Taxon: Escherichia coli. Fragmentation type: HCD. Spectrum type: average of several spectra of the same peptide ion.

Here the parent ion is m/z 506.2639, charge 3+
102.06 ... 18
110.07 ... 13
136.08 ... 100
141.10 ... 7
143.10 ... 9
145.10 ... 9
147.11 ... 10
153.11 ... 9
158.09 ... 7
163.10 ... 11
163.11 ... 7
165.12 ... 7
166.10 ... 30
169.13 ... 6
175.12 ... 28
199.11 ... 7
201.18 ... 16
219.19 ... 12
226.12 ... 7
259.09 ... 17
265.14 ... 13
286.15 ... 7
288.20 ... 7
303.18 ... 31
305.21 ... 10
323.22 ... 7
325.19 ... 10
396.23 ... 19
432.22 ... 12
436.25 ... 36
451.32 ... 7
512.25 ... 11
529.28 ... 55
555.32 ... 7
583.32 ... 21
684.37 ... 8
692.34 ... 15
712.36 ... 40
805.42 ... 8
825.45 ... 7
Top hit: [iTRAQ8plex]-MFELYPEQR
Confidence: 0.99
Mods: an iTRAQ 8-plex tag on the N-terminus
Molecular formula: C62[13C]7H105N16[15N]O19S
Organism: Escherichia coli
Fragment matches:
175.12	y1
303.18	y2
432.22	y3
529.28	y4
265.14	y4^2
692.34	y5
805.42	y6
436.25	b1
583.32	b2
712.36	b3
825.45	b4
158.09	y1-NH3
286.15	y2-NH3
512.25	y4-NH3
555.32	a2
684.37	a3
102.06	immonium E
136.08	immonium Y
305.21	cleaved tag